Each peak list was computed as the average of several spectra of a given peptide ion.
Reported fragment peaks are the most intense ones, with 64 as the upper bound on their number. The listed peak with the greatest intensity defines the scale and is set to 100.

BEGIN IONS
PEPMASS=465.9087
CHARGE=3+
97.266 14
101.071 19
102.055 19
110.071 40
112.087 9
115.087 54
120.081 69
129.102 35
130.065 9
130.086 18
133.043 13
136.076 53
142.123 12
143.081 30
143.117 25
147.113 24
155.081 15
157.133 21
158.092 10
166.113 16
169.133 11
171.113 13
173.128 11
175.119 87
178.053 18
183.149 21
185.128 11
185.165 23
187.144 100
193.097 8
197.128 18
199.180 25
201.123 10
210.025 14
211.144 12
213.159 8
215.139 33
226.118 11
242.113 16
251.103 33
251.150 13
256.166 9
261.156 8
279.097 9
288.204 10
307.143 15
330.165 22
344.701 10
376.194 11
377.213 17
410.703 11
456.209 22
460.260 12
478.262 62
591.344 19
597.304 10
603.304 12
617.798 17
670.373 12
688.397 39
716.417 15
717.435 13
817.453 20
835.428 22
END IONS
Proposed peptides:
* TLDYQSPLTTTR (99%)
Mods: none
Share of listed intensity explained: 35%
Cleavages seen: 7 of 11
Protein: DNA-binding and peroxide stress resistance protein YaaA (yaaA, P0A8I3)
Residues: 10-21
Order taken from the database: T1-L2, Y4-S6
Peak annotations: 101.071 [imm. Q]; 112.087 [imm. R-NH3]; 136.076 [imm. Y]; 158.092 [y1-NH3]; 175.119 [y1]; 187.144 [a2]; 197.128 [b2-H2O]; 215.139 [b2]; 330.165 [b3]; 344.701 [y6^2]; 377.213 [y3]; 478.262 [y4]; 591.344 [y5]; 688.397 [y6]

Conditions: Organism: Escherichia coli. Note that fragmentation was by HCD.